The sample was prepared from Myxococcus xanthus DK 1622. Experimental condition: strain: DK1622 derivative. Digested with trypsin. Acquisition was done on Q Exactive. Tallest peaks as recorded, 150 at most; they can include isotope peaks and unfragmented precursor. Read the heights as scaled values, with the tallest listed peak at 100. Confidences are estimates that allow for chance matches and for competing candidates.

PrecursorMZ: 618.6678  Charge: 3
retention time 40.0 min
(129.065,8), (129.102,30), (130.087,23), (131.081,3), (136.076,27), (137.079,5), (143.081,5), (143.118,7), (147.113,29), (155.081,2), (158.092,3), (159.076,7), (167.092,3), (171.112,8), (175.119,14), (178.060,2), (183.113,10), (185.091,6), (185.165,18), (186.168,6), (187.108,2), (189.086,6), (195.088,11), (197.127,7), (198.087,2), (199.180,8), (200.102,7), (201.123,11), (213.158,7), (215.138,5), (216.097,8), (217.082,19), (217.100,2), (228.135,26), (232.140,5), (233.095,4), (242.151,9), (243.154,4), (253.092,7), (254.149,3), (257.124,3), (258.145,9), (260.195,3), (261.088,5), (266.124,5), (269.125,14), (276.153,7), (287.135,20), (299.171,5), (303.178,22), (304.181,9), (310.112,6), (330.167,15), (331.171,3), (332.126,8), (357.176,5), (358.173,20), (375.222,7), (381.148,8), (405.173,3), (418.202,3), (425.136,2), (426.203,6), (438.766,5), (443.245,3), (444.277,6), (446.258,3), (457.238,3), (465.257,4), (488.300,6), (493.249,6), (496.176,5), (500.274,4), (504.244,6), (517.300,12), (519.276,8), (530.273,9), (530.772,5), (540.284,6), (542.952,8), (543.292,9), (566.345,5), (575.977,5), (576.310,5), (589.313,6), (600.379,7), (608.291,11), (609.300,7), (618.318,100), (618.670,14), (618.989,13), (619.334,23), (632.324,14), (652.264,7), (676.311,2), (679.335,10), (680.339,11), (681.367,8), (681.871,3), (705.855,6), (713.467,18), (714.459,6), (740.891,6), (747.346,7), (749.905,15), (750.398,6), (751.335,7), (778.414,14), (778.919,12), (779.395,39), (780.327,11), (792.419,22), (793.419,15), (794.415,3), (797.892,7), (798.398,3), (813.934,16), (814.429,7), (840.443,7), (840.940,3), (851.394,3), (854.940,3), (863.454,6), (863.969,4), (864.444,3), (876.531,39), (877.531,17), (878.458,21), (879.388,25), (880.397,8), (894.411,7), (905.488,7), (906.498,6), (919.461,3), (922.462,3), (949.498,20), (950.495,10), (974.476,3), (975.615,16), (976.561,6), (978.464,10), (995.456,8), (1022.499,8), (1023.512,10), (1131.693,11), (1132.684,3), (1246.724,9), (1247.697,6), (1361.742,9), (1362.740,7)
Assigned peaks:
147.113	y(1) +K
260.195	y(2) +I
444.277	y(4) +PS
600.379	y(5) +R
713.467	y(6) +I
876.531	y(7) +Y
438.766	y(7)^2+
975.615	y(8) +V
488.300	y(8)^2+
1131.693	y(10) +GV
566.345	y(10)^2+
1246.724	y(11) +D
1361.742	y(12) +N(+0.98)
681.367	y(12)^2+
749.905	y(13)^2+ +H
778.414	y(14)^2+ +G
813.934	y(15)^2+ +A
863.454	y(16)^2+ +V
575.977	y(16)^3+
129.065	b(2) +GA
228.135	b(3) +V
299.171	b(4) +A
493.249	b(6) +GH
608.291	b(7) +N(+0.98)
780.327	b(9) +DG
879.388	b(10) +V
978.464	b(11) +V
705.855	b(14)^2+ +YIR
797.892	b(16)^2+ +PS
129.102	y(1)-H2O
130.087	y(1)-NH3
740.891	y(13)-H2O^2+
854.940	y(16)-NH3^2+
465.257	a(6)
851.394	a(10)
618.670	precursor^3+
242.151	internal AVA
266.124	internal AGH
310.112	internal GHN(+0.98)
381.148	internal AGHN(+0.98)
136.076	immonium Y
137.079	immonium Y iso1
243.154	internal AVA iso1
576.310	y(16)^3+ iso1
609.300	b(7) iso1
681.871	y(12)^2+ iso1
778.919	y(14)^2+ iso1
798.398	b(16)^2+ iso1
814.429	y(15)^2+ iso1
877.531	y(7) iso1
880.397	b(10) iso1
1362.740	y(12) iso1
Shortlist:
  GAVAGHN(+0.98)DGVVYIRPSIK (prob. 90%)
Molecular formula: C82H132N24O25 | Calculated mass: 1852.9795 Da | Mass error: +1.1 ppm | Explained intensity: 39% | Bond coverage: 15 of 17 | Taxon: Myxococcus xanthus